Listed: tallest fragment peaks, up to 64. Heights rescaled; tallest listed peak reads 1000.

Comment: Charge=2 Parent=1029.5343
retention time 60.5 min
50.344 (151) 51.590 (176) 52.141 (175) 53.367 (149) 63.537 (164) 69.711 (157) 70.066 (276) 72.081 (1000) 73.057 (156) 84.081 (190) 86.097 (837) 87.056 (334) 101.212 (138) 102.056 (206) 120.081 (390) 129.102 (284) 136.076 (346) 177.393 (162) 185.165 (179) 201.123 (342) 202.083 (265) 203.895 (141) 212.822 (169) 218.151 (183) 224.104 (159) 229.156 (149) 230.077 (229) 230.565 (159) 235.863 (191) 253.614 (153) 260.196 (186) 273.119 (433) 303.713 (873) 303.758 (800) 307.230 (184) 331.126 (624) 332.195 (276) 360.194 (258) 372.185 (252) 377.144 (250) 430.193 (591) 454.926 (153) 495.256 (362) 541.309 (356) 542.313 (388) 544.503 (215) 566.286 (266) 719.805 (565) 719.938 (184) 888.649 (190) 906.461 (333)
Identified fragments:
- 218.151: y(2)
- 332.195: y(3)
- 495.256: y(4)
- 566.286: y(5)
- 906.461: y(9)
- 201.123: b(2)
- 430.193: b(4)
- 129.102: y(1)-H2O
- 331.126: int TND
- 377.144: int NDF
- 70.066: P immonium
- 72.081: V immonium
- 84.081: K-NH3 immonium
- 86.097: L/I immonium
- 87.056: N immonium
- 120.081: F immonium
- 136.076: Y immonium
Sequence: VTNDFSYVILPGSVAYNAK (0.90)
Modified residues: none
Elemental formula: C95H144N22O29
Explained intensity: 45%
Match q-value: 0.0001
Protein match: Periplasmic component/surface antigen (NlpA) (R53137_KAKDMLNK_00008, A0ABN9YK81)
Protein positions: 193-211
Precursor neutral mass: 2057.054 Da
Residues whose order the peaks leave open: V1-T2, N3-D4, F5-L10, P11-V14, A18-K19

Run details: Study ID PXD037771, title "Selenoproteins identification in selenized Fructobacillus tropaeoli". In terms of species, the sample is from Fructobacillus tropaeoli. Protein cleavage by trypsin. MS/MS on Q Exactive HF, fragmentation by HCD.